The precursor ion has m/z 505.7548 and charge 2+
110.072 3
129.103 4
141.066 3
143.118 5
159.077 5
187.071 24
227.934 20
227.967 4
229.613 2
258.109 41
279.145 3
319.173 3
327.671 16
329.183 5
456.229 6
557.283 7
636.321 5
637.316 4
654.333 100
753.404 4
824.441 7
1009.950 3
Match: GEAVPTHGSR
Match probability: 0.99
Modified residues: none
Elemental formula: C41H67N15O15
Theoretical neutral mass: 1009.4941 Da
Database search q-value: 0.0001
Precursor neutral mass: 1009.495 Da
Order not shown by the fragments: G1-E2, G8-R10
Labelled peaks:
110.07 immonium H
159.08 a(2)
187.07 b(2)
258.11 b(3)
279.15 y(5)++
319.17 y(3)
327.67 y(6)++
456.23 y(4)
557.28 y(5)
636.32 y(6)-H2O
637.32 y(6)-NH3
654.33 y(6)
753.40 y(7)
824.44 y(8)

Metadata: Species listed for the study: Mus musculus and Heterocephalus glaber. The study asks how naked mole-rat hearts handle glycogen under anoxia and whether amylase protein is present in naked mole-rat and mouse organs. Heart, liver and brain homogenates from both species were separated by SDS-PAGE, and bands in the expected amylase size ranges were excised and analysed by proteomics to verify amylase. Sample details: extract: in-gel tryptic digest. Protease used: trypsin. Instrument: Orbitrap Exploris 480, HCD.